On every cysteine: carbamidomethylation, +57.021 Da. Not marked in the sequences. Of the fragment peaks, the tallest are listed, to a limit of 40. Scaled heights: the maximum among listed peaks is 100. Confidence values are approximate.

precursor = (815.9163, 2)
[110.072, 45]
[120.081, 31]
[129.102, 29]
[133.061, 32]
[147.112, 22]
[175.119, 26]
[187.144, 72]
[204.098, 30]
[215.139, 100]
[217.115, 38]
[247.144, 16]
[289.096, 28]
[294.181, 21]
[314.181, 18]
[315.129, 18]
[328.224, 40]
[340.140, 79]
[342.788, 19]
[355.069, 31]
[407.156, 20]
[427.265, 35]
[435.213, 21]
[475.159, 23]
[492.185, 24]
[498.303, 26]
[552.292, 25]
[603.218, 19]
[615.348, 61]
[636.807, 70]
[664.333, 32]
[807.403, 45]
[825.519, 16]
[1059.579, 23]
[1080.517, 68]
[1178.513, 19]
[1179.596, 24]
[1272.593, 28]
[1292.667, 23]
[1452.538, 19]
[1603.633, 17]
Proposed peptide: TLLAK[GG]AIANECQAN (90%)
Calculated monoisotopic mass: 1629.8145 Da | Matched intensity: 36% | Backbone bonds with an ion: 6 of 13 | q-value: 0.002 | Species: Phaffia rhodozyma | Measured neutral mass: 1629.818 Da
Fragment annotation:
[110.072, 45] (?)
[120.081, 31] (?)
[129.102, 29] (?)
[133.061, 32] (y1)
[147.112, 22] (?)
[175.119, 26] (?)
[187.144, 72] (a2)
[204.098, 30] (y2)
[215.139, 100] (b2)
[217.115, 38] (?)
[247.144, 16] (?)
[289.096, 28] (?)
[294.181, 21] (?)
[314.181, 18] (?)
[315.129, 18] (y3-NH3)
[328.224, 40] (b3)
[340.140, 79] (?)
[342.788, 19] (?)
[355.069, 31] (?)
[407.156, 20] (?)
[427.265, 35] (internal LAK[GG])
[435.213, 21] (?)
[475.159, 23] (y4-NH3)
[492.185, 24] (y4)
[498.303, 26] (internal LAK[GG]A)
[552.292, 25] (?)
[603.218, 19] (y5-H2O)
[615.348, 61] (?)
[636.807, 70] (?)
[664.333, 32] (?)
[807.403, 45] (precursor-NH3^2)
[825.519, 16] (b7)
[1059.579, 23] (?)
[1080.517, 68] (?)
[1178.513, 19] (?)
[1179.596, 24] (?)
[1272.593, 28] (?)
[1292.667, 23] (?)
[1452.538, 19] (?)
[1603.633, 17] (?)

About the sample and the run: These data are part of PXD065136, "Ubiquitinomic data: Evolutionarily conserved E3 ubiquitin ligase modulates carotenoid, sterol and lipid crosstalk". In terms of species, the sample is from Phaffia rhodozyma. Conditions of this sample: strain: CBS 6938; genotype: wild type; material: cells; time: 12 h culture; extract: K-ε-GG ubiquitin remnant peptide enrichment. The enzyme used for digestion was trypsin. The instrument in this experiment was Q Exactive HF-X; ions were fragmented by HCD.